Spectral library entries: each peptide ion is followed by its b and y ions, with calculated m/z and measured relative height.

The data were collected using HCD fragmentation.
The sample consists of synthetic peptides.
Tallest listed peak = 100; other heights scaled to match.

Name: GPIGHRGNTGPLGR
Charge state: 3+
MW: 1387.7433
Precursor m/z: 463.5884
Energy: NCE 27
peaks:
155.081: 22 = b2
175.119: 1 = y1
221.642: 2 = y4^2+
232.140: 1 = y2
250.153: 2 = y5^2+
268.166: 2 = b3
300.677: 1 = y6^2+
309.677: 1 = b6^2+
325.187: 2 = b4
338.188: 1 = b7^2+
345.224: 1 = y3
395.209: 2 = b8^2+
442.277: 4 = y4
445.733: 2 = b9^2+
462.246: 1 = b5
464.260: 24 = y9^2+
474.244: 3 = b10^2+
499.299: 4 = y5
522.770: 1 = b11^2+
532.789: 15 = y10^2+
561.300: 100 = y11^2+
579.312: 1 = b12^2+
600.346: 2 = y6
607.823: 1 = b13^2+
617.842: 54 = y12^2+
618.347: 31 = b6
666.368: 1 = y13^2+
714.389: 1 = y7
771.411: 1 = y8
789.411: 1 = b8
947.481: 1 = b10
//

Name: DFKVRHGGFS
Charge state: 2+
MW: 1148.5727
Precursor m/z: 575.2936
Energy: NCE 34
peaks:
106.050: 46 = y1
253.118: 10 = y2
263.103: 7 = b2
367.161: 2 = y4
380.198: 2 = y7^2+
391.198: 4 = b3
420.727: 8 = b7^2+
444.246: 72 = y8^2+
449.238: 27 = b8^2+
490.266: 9 = b4
504.220: 13 = y5
517.780: 100 = y9^2+
522.772: 63 = b9^2+
646.367: 9 = b5
660.321: 28 = y6
759.390: 47 = y7
783.426: 8 = b6
887.485: 21 = y8
897.469: 10 = b8
1044.537: 2 = b9
//

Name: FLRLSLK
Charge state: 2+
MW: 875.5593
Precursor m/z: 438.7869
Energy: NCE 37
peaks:
147.113: 68 = y1
260.197: 9 = y2
261.160: 12 = b2
265.676: 1 = b4^2+
309.192: 4 = b5^2+
347.229: 5 = y3
365.253: 3 = y6^2+
417.261: 43 = b3
460.313: 4 = y4
530.345: 12 = b4
616.414: 22 = y5
617.377: 100 = b5
729.498: 23 = y6
730.461: 27 = b6
//